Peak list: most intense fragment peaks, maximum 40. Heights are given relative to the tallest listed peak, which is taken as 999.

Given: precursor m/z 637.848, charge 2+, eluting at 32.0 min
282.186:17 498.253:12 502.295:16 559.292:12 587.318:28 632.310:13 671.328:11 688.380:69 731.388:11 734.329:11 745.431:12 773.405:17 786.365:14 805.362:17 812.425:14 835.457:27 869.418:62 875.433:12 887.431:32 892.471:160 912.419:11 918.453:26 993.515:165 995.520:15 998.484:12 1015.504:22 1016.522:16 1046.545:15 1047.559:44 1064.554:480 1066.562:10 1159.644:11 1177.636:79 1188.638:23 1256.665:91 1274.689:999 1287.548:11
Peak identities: 502.295 y4+ | 688.380 y5+ +W | 835.457 y6+ +F | 892.471 y7+ +G | 993.515 y8+ +T | 1064.554 y9+ +A | 1177.636 y10+ +I | 282.186 b3+ +PIA | 587.318 b6+ +TGF | 773.405 b7+ +W | 887.431 b8+ +N | 1015.504 b9+ +Q | 875.433 y7-NH3+ | 1046.545 y9-H2O+ | 1159.644 y10-H2O+ | 869.418 b8-H2O+ | 998.484 b9-NH3+ | 1274.689 parent+
Rank 1: PIATGFWNQLK
ID confidence: very strong
Theoretical neutral mass: 1273.6819 Da; Explained intensity: 86%; Bond coverage: 9 of 10; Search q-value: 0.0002; Neutral mass: 1273.681 Da; Residues whose order the peaks leave open: L10-K11

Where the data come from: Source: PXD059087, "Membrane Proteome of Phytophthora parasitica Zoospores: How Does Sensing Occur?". This one is from Phytophthora nicotianae. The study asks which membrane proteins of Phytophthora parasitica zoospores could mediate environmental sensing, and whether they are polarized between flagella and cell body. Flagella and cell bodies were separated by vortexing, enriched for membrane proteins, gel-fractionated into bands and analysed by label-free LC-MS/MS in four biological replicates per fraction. Conditions of this sample: material: zoospore cell body membrane fraction; time: zoospore stage; medium: V8 liquid medium, then 2% water agar for 7 days, zoospores released in water; extract: membrane-enriched (Mem-PER), SDS-PAGE gel band in-gel tryptic digest. Digestion: trypsin. Mass spectrometer: timsTOF Pro.